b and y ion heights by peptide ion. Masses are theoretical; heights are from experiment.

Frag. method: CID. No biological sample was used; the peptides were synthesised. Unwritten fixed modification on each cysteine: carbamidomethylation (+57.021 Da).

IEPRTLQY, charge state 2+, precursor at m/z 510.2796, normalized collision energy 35
777.425 = 100 <y6>
419.743 = 46 <b7^2>
243.134 = 40 <b2>
182.081 = 35 <y1>
389.216 = 30 <y6^2>
838.478 = 30 <b7>
710.420 = 8 <b6>
310.140 = 5 <y2>
597.336 = 4 <b5>
453.738 = 3 <y7^2>
355.713 = 2 <b6^2>
299.171 = 1 <b5^2>
496.288 = 1 <b4>

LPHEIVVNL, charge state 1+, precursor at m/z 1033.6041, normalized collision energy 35
823.467 = 100 <y7>
788.466 = 69 <b7>
689.398 = 46 <b6>
902.509 = 35 <b8>
590.330 = 13 <b5>
477.246 = 9 <b4>
920.520 = 6 <y8>
348.203 = 1 <b3>
557.366 = 1 <y5>

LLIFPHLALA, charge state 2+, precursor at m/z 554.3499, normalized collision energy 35
881.524 = 100 <y8>
768.440 = 55 <y7>
509.826 = 38 <b9^2>
227.175 = 35 <b2>
441.266 = 26 <y8^2>
621.372 = 24 <y6>
905.561 = 18 <b8>
340.259 = 14 <b3>
453.284 = 11 <b8^2>
487.328 = 9 <b4>
524.319 = 6 <y5>
497.808 = 4 <y9^2>
203.139 = 3 <y2>
1018.645 = 3 <b9>
417.765 = 2 <b7^2>
721.440 = 2 <b6>
834.524 = 2 <b7>
994.608 = 2 <y9>

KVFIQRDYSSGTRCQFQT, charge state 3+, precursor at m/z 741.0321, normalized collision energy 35
997.452 = 100 <y8>
1046.997 = 76 <y17^2>
987.486 = 71 <b16^2>
1051.516 = 33 <b17^2>
913.952 = 22 <b15^2>
923.929 = 22 <y15^2>
444.259 = 10 <b7^2>
867.387 = 10 <y14^2>
769.907 = 6 <b13^2>
569.306 = 4 <b9^2>
803.357 = 4 <y13^2>
1334.579 = 4 <y11>
525.790 = 2 <b8^2>
940.431 = 2 <y7>
1084.484 = 2 <y9>

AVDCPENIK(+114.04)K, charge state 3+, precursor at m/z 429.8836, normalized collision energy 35
559.269 = 100 <y8^2>
502.335 = 15 <y3>
171.113 = 12 <b2>
389.251 = 8 <y2>
421.740 = 8 <y6^2>
616.378 = 7 <y4>
842.473 = 7 <y6>
608.803 = 5 <y9^2>
373.214 = 4 <y5^2>
308.692 = 3 <y4^2>
446.170 = 3 <b4>
286.140 = 2 <b3>
543.223 = 2 <b5>
786.309 = 2 <b7>
571.269 = 1 <b9^2>
672.266 = 1 <b6>

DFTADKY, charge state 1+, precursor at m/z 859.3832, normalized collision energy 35
744.356 = 100 <y6>
550.214 = 65 <b5>
310.176 = 38 <y2>
597.288 = 38 <y5>
364.150 = 34 <b3>
425.203 = 27 <y3>
678.309 = 26 <b6>
435.187 = 20 <b4>
496.240 = 19 <y4>
263.103 = 11 <b2>